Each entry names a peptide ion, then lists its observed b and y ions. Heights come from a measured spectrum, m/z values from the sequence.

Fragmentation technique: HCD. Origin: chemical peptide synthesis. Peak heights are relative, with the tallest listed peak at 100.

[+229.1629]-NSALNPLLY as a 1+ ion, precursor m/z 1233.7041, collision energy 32
295.165 2 y2
344.213 8 b1
431.245 14 b2
502.282 43 b3
505.302 4 y4
615.366 48 b4
729.409 100 b5
826.462 12 b6
939.546 25 b7
1052.630 12 b8

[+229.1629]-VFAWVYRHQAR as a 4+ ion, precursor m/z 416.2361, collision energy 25
175.119 6 y1
246.156 2 y2
256.140 2 y4(2+)
277.484 1 y6(3+)
310.507 7 y7(3+)
329.239 18 b1
334.191 3 y5(2+)
372.533 8 y8(3+)
374.215 3 y3
415.723 66 y6(2+)
465.257 100 y7(2+)
476.307 38 b2
511.274 4 y4
547.344 58 b3
558.297 49 y8(2+)
576.332 2 b7(2+)
593.815 11 y9(2+)
733.423 15 b4

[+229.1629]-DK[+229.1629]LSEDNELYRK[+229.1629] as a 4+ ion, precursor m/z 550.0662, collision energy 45
266.692 4 y2(2+)
345.197 74 b1
348.224 5 y3(2+)
351.731 21 b2(2+)
376.276 68 y1
404.766 33 y4(2+)
408.273 17 b3(2+)
451.789 19 b4(2+)
469.287 3 y5(2+)
516.310 20 b5(2+)
526.309 54 y6(2+)
532.377 2 y2
573.824 100 b6(2+)
583.822 8 y7(2+)
607.996 3 b11(3+)
618.356 7 y11(3+)
630.845 49 b7(2+)
648.343 5 y8(2+)
691.859 9 y9(2+)
695.367 38 b8(2+)
748.401 9 y10(2+)
751.909 5 b9(2+)
808.524 2 y4
833.440 5 b10(2+)
1051.610 3 y6
1382.711 4 y9
1495.795 2 y10

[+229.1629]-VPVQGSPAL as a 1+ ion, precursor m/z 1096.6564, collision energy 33
300.192 23 y3
329.239 100 b1
387.224 5 y4
426.291 8 b2
444.245 1 y5
525.360 26 b3
572.304 6 y6
653.418 28 b4
671.372 1 y7
710.440 18 b5
768.425 38 y8
797.472 42 b6
965.562 6 b8

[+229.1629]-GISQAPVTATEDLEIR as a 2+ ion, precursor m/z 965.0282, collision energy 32
175.119 78 y1
287.192 81 b1
288.203 73 y2
400.276 44 b2
417.246 5 y3
487.308 26 b3
530.330 85 y4
615.366 81 b4
645.357 20 y5
686.403 100 b5
721.878 5 y13(2+)
774.399 4 y6
875.447 8 y7
882.525 27 b7
946.484 13 y8
983.572 15 b8
1047.532 15 y9
1054.609 11 b9
1146.600 4 y10
1155.657 5 b10
1243.653 84 y11
1284.700 6 b11
1314.690 29 y12
1399.727 31 b12
1442.749 9 y13
1512.811 4 b13
1529.781 30 y14
1641.853 13 b14
1642.865 11 y15
1754.937 7 b15

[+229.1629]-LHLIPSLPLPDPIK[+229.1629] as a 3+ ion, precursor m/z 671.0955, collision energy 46
240.660 8 b2(2+)
293.710 15 y3(2+)
297.202 14 b3(2+)
343.254 33 b1
353.744 7 b4(2+)
376.276 65 y1
445.787 1 b6(2+)
480.313 100 b2
489.360 25 y2
586.413 99 y3
593.397 89 b3
701.440 7 y4
706.481 49 b4
798.492 11 y5
890.566 3 b6
1003.650 1 b7

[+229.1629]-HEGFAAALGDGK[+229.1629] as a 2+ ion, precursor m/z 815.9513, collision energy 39
367.229 49 b1
376.276 22 y1
433.297 100 y2
496.272 35 b2
548.324 8 y3
553.293 18 b3
605.346 29 y4
700.362 29 b4
718.430 23 y5
771.399 28 b5
789.467 20 y6
842.436 25 b6
860.504 14 y7
913.473 21 b7
931.541 16 y8
1026.557 8 b8
1135.631 12 y10
1198.605 13 b10
1264.673 9 y11

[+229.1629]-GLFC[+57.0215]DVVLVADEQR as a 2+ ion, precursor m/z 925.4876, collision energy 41
175.119 33 y1
287.192 35 b1
303.178 54 y2
400.276 33 b2
432.220 55 y3
547.247 6 y4
547.344 18 b3
618.284 10 y5
707.375 8 b4
717.353 8 y6
822.402 100 b5
830.437 11 y7
921.470 46 b6
929.505 12 y8
1020.539 40 b7
1028.573 33 y9
1133.623 16 b8
1143.600 7 y10
1232.691 5 b9
1303.631 10 y11
1418.755 3 b11
1450.699 9 y12
1563.784 3 y13

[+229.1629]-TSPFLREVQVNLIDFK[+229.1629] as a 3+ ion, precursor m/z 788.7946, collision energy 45
331.218 34 b1
376.276 56 y1
418.250 41 b2
466.282 12 b6(2+)
515.303 2 b3
523.344 100 y2
530.803 11 b7(2+)
580.337 6 b8(2+)
638.371 39 y3
644.367 34 b9(2+)
662.371 67 b4
693.901 12 b10(2+)
750.922 45 b11(2+)
775.455 28 b5
795.464 1 y11(2+)
807.464 6 b12(2+)
864.539 9 y5
921.520 8 b14(2+)
931.556 2 b6
978.582 9 y6
1017.583 2 y15(2+)
1060.599 3 b7
1077.651 5 y7
1159.667 6 b8
1205.709 2 y8
1287.726 6 b9
1386.794 2 b10
1500.837 5 b11
1589.921 2 y11
1613.921 4 b12

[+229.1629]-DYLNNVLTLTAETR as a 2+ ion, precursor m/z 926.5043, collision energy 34
175.119 39 y1
276.167 100 y2
345.197 98 b1
405.209 6 y3
476.246 14 y4
508.260 67 b2
577.294 20 y5
621.345 47 b3
690.378 16 y6
735.387 33 b4
791.426 29 y7
849.430 58 b5
904.510 92 y8
948.499 56 b6
1003.578 21 y9
1061.583 34 b7
1117.621 22 y10
1162.631 19 b8
1231.664 42 y11
1275.715 9 b9
1344.748 25 y12
1376.762 5 b10
1447.799 2 b11
1507.812 29 y13
1576.842 10 b12

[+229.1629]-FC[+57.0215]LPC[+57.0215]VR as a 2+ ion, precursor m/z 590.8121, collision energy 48
175.119 69 y1
274.187 14 y2
377.239 44 b1
434.218 3 y3
531.271 24 y4
537.269 100 b2
644.355 5 y5
650.353 32 b3
747.406 1 b4
804.385 6 y6
907.437 2 b5

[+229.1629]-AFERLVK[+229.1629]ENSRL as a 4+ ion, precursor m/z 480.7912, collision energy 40
132.102 36 y1
288.203 5 y2
301.207 64 b1
367.213 45 b4(2+)
375.235 9 y3
423.755 14 b5(2+)
434.948 9 b7(3+)
448.276 100 b2
448.616 23 y9(3+)
473.290 5 b6(2+)
477.962 32 b8(3+)
488.293 55 y6(2+)
489.278 23 y4
515.977 32 b9(3+)
537.827 95 y7(2+)
540.653 14 y11(3+)
544.987 59 b10(3+)
577.318 50 b3
618.321 18 y5